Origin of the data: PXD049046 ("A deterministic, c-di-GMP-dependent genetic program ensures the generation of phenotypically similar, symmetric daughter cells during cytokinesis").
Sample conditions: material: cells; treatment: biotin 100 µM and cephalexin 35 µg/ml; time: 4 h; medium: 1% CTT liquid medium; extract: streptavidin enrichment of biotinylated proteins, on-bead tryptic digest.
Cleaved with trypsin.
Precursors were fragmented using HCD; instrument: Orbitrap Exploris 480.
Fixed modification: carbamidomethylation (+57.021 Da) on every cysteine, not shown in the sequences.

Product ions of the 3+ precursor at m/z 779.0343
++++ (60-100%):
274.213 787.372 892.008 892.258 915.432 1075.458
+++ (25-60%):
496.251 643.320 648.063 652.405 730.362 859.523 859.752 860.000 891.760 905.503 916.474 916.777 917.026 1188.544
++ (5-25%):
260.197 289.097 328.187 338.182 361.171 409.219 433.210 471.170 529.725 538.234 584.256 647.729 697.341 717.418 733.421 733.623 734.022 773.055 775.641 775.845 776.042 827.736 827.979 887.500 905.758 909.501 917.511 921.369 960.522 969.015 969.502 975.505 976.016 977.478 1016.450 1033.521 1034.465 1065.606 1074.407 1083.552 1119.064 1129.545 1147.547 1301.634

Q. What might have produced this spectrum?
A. TFTTPEDEILLCQGSFSAYR (99%)

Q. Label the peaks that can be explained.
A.
787.372  y7
1075.458  y9
915.432  y8
1188.544  y10
643.320  y5
496.251  y4
1016.450  b9-H2O
1301.634  y11
584.256  internal PEDEI
471.170  internal PEDE
1147.547  b10
697.341  internal PEDEIL
433.210  b4-H2O
1034.465  b9
1129.545  b10-H2O
538.234  y9^2+
338.182  y2
409.219  y3
529.725  y9-NH3^2+